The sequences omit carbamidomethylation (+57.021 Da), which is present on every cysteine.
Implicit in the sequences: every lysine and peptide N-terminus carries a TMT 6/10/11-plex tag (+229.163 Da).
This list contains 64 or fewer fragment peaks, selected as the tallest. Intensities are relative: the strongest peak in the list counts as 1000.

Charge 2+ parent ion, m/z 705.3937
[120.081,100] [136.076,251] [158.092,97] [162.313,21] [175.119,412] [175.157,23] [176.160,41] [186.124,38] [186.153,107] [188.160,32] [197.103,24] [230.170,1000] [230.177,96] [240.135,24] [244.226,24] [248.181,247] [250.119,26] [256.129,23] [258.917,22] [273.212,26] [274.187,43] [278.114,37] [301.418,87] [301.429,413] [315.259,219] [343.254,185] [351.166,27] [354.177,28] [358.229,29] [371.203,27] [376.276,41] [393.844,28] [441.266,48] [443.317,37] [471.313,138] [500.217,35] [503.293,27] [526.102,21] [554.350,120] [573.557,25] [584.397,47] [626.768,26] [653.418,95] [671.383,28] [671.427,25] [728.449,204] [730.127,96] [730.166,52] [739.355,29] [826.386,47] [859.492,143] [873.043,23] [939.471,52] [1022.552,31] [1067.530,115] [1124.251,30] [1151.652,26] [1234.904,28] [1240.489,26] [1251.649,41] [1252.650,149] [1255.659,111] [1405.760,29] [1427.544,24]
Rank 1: IQLSGMYNVR (99%)
PTMs: only the fixed ones | Bonds covered: 9 of 9 | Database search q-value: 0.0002
Ion assignments: Y immonium at 136.08, y1-NH3 at 158.09, y1 at 175.12, cleaved tag at 230.17, y2 at 274.19, a1 at 315.26, b1 at 343.25, y3-NH3 at 371.20, a2 at 443.32, b2 at 471.31, b3 at 584.40, b4-H2O at 653.42, b4 at 671.43, b5 at 728.45, y6 at 739.36, y7 at 826.39, b6 at 859.49, y8 at 939.47, b7 at 1022.55, y9 at 1067.53

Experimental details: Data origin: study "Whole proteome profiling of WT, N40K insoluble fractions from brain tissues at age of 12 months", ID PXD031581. The sample was obtained from Mus musculus. Proteolysis was carried out with trypsin. Acquired on Q Exactive HF with HCD.